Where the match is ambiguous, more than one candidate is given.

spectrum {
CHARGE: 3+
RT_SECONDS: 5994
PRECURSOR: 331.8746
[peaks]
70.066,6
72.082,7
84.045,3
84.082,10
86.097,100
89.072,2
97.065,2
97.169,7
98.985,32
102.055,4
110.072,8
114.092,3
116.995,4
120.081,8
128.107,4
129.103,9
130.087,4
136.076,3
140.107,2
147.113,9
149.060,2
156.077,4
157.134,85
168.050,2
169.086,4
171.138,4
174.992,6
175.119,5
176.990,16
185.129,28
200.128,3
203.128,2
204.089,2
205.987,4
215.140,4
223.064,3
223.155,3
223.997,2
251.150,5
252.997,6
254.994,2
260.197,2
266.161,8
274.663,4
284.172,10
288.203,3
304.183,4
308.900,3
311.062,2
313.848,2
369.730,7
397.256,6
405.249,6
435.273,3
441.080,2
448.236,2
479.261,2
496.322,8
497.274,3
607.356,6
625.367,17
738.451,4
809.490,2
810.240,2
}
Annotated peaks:
m/z 147.11: y1
m/z 284.17: y2
m/z 397.26: y3
m/z 496.32: y4
m/z 625.37: y5
m/z 738.45: y6
m/z 369.73: y6(2+)
m/z 809.49: y7
m/z 405.25: y7(2+)
m/z 185.13: b2
m/z 129.10: y1-18
m/z 130.09: y1-17
m/z 266.16: y2-18
m/z 607.36: y5-18
m/z 304.18: y5-18(2+)
m/z 157.13: a2
m/z 223.16: int. IH-28
m/z 251.15: int. IH
m/z 479.26: int. EVIH
m/z 72.08: imm(V)
m/z 84.05: imm(E-18)
m/z 84.08: imm(K-17)
m/z 86.10: imm(L/I)
m/z 102.06: imm(E)
m/z 110.07: imm(H)
Top hit: ALALEVIHK
Confidence: 0.99
PTMs: none | Mass error: +0.1 ppm | Bonds covered: 7 of 8 | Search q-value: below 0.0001 | Protein: Protein MON2 homolog (mon2, Q9VLT1) | Residues: 356-364 | Taxon: Drosophila melanogaster | Precursor neutral mass: 992.602 Da

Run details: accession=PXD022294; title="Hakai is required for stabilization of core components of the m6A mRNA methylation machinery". Sample origin: Drosophila melanogaster. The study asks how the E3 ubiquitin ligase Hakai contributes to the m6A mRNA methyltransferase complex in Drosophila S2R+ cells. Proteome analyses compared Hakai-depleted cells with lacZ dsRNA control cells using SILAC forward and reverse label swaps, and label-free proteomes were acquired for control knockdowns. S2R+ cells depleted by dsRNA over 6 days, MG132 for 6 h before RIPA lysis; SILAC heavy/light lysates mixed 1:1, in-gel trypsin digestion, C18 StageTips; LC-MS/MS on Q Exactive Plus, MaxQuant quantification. Proteins were cut into peptides with trypsin. The measurements used Q Exactive Plus as the mass spectrometer and HCD for fragmentation.